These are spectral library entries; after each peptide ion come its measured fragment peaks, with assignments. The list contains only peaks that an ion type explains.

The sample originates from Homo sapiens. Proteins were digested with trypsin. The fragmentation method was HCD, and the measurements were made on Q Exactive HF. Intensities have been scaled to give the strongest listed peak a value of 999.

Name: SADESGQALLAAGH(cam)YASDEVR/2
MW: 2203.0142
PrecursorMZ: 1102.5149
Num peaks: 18
175.120 235 y1
245.077 77 DE internal
274.188 298 y2
403.228 94 y3
605.283 133 y5
673.328 143 y12^2
676.325 237 y6
746.305 144 b8
839.391 133 y7
901.447 159 y17^2
1033.477 128 y8
1090.499 458 y9
1161.539 632 y10
1232.561 999 y11
1345.650 560 y12
1458.746 286 y13
1459.747 457 y13 iso1
1529.784 375 y14
Reliability: 0.90

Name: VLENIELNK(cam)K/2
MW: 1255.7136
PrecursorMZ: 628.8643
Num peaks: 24
87.056 203 imm N
102.055 87 imm E
129.102 409 y1-H2O
130.086 126 y1-NH3
147.113 215 y1
185.165 999 a2
213.160 521 b2
332.230 173 y2
339.167 82 LEN-H2O internal
357.176 187 LEN internal
446.272 198 y3
513.782 94 y8-H2O^2
514.277 69 y8-NH3^2
522.788 64 y8^2
559.356 197 y4
579.331 86 y9^2
670.393 93 y5-H2O
688.400 379 y5
801.486 141 y6
898.492 61 y7-NH3
915.526 215 y7
1026.566 73 y8-H2O
1027.544 67 y8-NH3
1044.567 247 y8
Reliability: 0.90